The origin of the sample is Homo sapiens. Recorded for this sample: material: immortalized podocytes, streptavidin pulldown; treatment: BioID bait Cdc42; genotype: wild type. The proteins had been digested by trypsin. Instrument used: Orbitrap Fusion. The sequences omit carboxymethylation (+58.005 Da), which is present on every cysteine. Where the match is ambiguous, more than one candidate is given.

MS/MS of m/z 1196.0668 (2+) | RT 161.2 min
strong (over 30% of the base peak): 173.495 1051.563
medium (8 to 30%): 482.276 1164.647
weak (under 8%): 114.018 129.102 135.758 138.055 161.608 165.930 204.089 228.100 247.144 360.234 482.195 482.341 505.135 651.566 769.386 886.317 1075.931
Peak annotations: y8 (1051.563); y9 (1164.647); b2 (247.144); b3 (360.234)
Peptide call: VFIM(+15.99)DSCDELIPEYLNFIR 0.60